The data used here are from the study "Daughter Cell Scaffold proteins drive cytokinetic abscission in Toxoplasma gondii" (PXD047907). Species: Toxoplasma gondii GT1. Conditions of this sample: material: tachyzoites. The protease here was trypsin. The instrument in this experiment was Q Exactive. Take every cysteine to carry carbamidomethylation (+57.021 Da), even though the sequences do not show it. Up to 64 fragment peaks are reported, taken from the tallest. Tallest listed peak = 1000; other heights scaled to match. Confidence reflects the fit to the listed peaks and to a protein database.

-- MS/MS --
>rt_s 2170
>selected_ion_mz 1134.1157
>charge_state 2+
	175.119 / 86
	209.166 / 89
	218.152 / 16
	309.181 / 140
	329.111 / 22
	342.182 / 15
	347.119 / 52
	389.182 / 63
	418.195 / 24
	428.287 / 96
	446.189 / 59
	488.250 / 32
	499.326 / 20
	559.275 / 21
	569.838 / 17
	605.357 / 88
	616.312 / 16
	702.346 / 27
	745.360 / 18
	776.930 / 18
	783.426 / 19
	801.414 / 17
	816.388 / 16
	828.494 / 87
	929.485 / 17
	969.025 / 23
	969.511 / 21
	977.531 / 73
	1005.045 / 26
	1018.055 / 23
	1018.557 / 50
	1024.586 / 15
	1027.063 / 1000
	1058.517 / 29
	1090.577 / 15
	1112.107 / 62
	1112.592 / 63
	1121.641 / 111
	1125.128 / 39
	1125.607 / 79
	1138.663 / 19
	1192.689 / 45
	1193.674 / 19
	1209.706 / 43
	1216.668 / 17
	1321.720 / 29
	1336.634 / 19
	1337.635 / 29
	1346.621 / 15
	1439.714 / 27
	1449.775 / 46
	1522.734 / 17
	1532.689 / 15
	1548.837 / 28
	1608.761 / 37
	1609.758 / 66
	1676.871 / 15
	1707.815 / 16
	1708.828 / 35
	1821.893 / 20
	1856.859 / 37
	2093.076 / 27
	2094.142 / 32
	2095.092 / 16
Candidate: VDVPYQVQEAPGRPTTLQLR [90%]
Modified residues: none
Precursor mass error: +4.4 ppm
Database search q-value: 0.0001
Species: Toxoplasma gondii
Fragment ions: 175.119 [y1], 389.182 [internal PYQ], 488.250 [internal VPYQ], 569.838 [y10^2], 605.357 [y11^2], 616.312 [internal PYQVQ], 702.346 [b6], 801.414 [b7], 828.494 [y7], 969.025 [y17-17^2], 977.531 [y17^2], 1018.055 [y18-18^2], 1018.557 [y18-17^2], 1024.586 [y9-17], 1027.063 [y18^2], 1058.517 [b9], 1121.641 [y10-17], 1125.607 [precursor-17^2], 1138.663 [y10], 1192.689 [y11-17], 1209.706 [y11], 1321.720 [y12-17], 1449.775 [y13-17], 1548.837 [y14-17]